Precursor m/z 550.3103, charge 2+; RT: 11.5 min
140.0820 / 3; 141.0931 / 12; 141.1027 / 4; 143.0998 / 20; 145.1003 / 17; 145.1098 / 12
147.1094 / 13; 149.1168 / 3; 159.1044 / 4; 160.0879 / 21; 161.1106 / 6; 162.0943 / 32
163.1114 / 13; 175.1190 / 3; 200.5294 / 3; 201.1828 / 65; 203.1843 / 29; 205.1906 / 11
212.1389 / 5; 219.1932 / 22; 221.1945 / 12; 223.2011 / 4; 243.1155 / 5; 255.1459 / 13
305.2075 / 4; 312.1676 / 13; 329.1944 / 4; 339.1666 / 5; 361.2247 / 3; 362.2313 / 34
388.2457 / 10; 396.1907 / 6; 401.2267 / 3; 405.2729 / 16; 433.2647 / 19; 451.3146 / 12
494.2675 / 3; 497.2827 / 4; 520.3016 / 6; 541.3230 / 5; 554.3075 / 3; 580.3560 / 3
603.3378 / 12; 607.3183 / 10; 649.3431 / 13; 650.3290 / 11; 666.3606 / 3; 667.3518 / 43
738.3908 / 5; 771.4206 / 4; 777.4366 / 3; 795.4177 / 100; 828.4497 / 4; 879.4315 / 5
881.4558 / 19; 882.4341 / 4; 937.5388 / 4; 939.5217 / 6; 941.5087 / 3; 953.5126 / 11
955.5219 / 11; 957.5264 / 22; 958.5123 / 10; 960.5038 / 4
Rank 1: (+304.21)-GAP(+15.99)GPAGPR
Confidence in the match: 90%
Molecular formula: C40[13C]7H78N15[15N]O14; Calculated mass: 1098.6089 Da; Bond coverage: 7 of 8; Protein: Collagen alpha-1(III) chain (COL3A1, P02461); Position in protein: 510-518; Taxon: Homo sapiens; Measured neutral mass: 1098.606 Da; Residues whose order the peaks leave open: P5-A6
Peaks accounted for: 175.1190 [y1], 255.1459 [y2-NH3], 312.1676 [y3-NH3], 329.1944 [y3], 339.1666 [int(AP(+15.99)GP)], 362.2313 [b1], 396.1907 [int(P(+15.99)GPAG)], 405.2729 [a2], 433.2647 [b2], 497.2827 [y5], 554.3075 [y6], 603.3378 [b4], 650.3290 [y7-NH3], 667.3518 [y7], 738.3908 [y8], 771.4206 [b6], 828.4497 [b7]

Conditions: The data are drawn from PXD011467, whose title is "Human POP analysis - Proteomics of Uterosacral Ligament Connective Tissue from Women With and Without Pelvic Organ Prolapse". Organism: Homo sapiens. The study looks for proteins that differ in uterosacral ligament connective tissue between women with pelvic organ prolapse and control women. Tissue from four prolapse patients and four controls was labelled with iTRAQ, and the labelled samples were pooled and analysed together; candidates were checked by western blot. Sample details: material: uterosacral ligament connective tissue. The digestion used trypsin. The mass spectrometer used for acquisition was Q Exactive.